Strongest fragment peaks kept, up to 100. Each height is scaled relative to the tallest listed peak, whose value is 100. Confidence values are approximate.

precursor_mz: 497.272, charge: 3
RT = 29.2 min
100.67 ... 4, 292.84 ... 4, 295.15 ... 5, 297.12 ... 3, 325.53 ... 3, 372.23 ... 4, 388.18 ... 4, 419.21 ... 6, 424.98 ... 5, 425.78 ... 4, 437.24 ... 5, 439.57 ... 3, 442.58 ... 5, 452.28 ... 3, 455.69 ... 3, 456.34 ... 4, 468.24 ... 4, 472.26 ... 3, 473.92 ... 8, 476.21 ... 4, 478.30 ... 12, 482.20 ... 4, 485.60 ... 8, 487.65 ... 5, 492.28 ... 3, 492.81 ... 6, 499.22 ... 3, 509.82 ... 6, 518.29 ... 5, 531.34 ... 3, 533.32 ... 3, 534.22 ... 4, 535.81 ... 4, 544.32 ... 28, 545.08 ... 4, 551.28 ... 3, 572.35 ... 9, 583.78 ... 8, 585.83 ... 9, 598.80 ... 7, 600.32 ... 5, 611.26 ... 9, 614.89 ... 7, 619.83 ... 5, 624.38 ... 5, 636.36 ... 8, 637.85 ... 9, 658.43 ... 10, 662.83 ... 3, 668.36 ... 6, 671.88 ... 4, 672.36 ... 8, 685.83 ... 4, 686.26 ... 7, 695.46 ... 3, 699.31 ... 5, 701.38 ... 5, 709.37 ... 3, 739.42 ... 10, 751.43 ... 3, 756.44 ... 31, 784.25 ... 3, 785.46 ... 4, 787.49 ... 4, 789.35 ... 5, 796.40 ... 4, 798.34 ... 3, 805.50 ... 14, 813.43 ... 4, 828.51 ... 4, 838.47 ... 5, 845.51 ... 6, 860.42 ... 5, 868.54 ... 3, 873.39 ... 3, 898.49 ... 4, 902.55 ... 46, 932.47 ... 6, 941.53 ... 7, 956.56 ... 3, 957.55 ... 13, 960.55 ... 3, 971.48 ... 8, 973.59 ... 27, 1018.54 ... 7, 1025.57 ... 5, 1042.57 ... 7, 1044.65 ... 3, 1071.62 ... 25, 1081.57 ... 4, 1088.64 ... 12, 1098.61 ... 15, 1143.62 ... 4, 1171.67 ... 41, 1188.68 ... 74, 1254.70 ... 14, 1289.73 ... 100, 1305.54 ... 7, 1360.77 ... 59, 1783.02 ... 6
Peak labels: 658.43: y5; 805.50: y6; 902.55: y7; 973.59: y8; 544.32: y9++; 1188.68: y10; 1289.73: y11; 1360.77: y12; 551.28: b10++; 672.36: b12++; 372.23: y3-NH3; 956.56: y8-NH3; 535.81: y9-NH3++; 1171.67: y10-NH3; 585.83: y10-H2O++; 636.36: y11-H2O++; 671.88: y12-H2O++; 499.22: b5-H2O; 388.18: int(ATTN); 472.26: int(APFR)
Ranked matches:
  EATTNAPFRLNKK (prob. 99%)
Mods: none; Share of listed intensity explained: 48%; Backbone bonds with an ion: 10 of 12; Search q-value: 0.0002; Source protein: Leukocyte elastase inhibitor (SERPINB1, P30740); Taxon: Homo sapiens; Residues whose order the peaks leave open: R9-L10, N11-K12

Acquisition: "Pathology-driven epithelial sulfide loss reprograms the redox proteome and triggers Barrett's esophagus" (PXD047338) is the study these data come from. The sample analysed here came from Homo sapiens. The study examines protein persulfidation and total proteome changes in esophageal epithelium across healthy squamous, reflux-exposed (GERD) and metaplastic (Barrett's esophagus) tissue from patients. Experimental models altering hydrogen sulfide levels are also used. Sample conditions: material: esophageal biopsy. Protease for the digest: trypsin. Instrument of acquisition: timsTOF Pro 2.